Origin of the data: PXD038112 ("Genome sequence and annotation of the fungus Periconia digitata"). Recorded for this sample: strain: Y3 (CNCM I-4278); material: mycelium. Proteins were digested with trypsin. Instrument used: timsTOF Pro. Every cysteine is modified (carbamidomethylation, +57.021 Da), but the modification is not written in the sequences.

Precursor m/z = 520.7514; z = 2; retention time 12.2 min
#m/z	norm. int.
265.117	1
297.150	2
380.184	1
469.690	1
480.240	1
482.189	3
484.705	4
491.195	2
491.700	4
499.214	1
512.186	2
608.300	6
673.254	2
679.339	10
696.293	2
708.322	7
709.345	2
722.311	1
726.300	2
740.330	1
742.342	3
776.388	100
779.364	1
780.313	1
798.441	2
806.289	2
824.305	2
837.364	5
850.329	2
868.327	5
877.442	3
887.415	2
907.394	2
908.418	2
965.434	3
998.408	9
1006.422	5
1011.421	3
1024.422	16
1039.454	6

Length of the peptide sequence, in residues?
It contains 9 residues.

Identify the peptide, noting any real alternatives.
YTPAQGEFK
Confidence: almost certain

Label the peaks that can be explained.
776.388: y7
679.339: y6
608.300: y5
877.442: y8
480.240: y4
265.117: b2
380.184: y7-NH3^2+

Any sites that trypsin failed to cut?
It has none.

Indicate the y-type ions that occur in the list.
y4, y5, y6, y7 and y8.

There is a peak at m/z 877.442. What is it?
The ion y8 accounts for m/z 877.442: the last 8 residues (TPAQGEFK), charge 1+.